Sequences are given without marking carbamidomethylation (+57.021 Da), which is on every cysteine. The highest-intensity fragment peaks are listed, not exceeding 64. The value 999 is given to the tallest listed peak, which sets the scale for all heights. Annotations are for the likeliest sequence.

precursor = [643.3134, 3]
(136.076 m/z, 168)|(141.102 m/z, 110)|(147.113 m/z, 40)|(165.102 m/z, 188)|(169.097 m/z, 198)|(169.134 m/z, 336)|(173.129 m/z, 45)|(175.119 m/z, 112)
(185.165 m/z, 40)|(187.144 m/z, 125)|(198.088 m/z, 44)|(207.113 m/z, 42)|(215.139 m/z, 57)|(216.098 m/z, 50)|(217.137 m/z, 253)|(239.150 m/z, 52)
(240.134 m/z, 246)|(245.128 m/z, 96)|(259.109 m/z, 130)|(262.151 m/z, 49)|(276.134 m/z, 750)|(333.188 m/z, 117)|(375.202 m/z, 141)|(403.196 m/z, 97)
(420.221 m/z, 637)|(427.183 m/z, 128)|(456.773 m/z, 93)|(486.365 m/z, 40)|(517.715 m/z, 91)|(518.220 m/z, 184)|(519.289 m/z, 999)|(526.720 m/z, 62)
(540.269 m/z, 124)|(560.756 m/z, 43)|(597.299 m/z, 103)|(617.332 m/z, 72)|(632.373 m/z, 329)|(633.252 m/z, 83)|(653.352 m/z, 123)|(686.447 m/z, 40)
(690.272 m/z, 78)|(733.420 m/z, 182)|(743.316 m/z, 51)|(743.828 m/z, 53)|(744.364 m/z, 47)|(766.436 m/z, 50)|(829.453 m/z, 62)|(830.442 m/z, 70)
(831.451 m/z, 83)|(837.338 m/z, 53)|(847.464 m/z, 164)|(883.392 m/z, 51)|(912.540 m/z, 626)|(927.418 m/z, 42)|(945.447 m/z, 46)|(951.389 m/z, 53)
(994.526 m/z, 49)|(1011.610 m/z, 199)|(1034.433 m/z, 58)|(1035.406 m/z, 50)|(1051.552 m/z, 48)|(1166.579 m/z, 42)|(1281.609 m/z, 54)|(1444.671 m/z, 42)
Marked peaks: 175.12 is y1 +R, 262.15 is y2 +S, 333.19 is y3 +A, 420.22 is y4 +S, 519.29 is y5 +V, 632.37 is y6 +L, 733.42 is y7 +T, 847.46 is y8 +N, 994.53 is y9 +F, 1051.55 is y10 +G, 1166.58 is y11 +D, 1281.61 is y12 +D, 1444.67 is y13 +Y, 403.20 is y4-NH3, 829.45 is y8-H2O, 830.44 is y8-NH3, 217.14 is a2, 141.10 is int PA-CO, 169.10 is int PA, 187.14 is int TL-CO, 198.09 is int NT-H2O, 215.14 is int TL, 216.10 is int NT, 240.13 is int PAA, 633.25 is int PAAYDD, 136.08 is imm. Y
Best hit: LMPAAYDDGFNTLVSASR
Confidence in the match: 99%
Elemental formula: C84H130N22O28S; Mass error: +2.0 ppm; Bonds covered: 13 of 17
Probably co-isolated: FQVPEAEILLK/2 at m/z 643.87, with 147.11 is y1, 276.13 is b2, 375.20 is b3, 486.37 is y4, 686.45 is y6, 912.54 is y8, 1011.61 is y9

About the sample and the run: Digestion protease: trypsin. Ions fragmented via HCD.